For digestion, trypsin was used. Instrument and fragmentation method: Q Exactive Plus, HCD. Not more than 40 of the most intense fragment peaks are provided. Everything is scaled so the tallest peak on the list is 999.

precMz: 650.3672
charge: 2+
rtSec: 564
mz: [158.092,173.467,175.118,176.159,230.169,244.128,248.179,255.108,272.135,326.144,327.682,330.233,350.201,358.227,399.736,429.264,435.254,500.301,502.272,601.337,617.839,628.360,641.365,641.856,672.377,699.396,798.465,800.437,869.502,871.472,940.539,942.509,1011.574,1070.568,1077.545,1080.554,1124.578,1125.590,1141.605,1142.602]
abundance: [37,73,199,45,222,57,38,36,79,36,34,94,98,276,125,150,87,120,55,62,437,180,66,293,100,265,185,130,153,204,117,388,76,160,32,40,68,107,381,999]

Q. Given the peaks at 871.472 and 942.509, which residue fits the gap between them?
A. The distance between the peaks is 71.037, which fits the residue mass of alanine (A), 71.037.

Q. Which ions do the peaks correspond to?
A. 175.118 y1 +R | 502.272 y5 | 601.337 y6 +V | 672.377 y7 +A | 800.437 y8 +Q | 871.472 y9 +A | 942.509 y10 +A | 358.227 b1 +[+229.1629]-Q | 429.264 b2 +A | 500.301 b3 +A | 628.360 b4 +Q | 699.396 b5 +A | 798.465 b6 +V | 869.502 b7 +A | 940.539 b8 +A | 1011.574 b9 +A | 158.092 y1-NH3 | 272.135 y2-NH3 | 330.233 a1 | 641.365 precursor-H2O++ | 641.856 precursor-NH3++ | 230.169 intact tag

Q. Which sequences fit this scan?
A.
#1 [+229.1629]-QAAQAVAAANR - 0.99

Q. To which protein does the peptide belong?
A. Uncharacterized protein (CTHT_0060900, G0SF59, Chaetomium thermophilum), residues 198 to 208.

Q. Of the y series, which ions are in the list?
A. y1, y5, y6, y7, y8, y9 and y10.

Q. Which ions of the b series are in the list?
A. b1, b2, b3, b4, b5, b6, b7, b8 and b9.

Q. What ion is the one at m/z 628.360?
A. Ion b4 is the peak at m/z 628.360: the first 4 residues (QAAQ), charge 1+.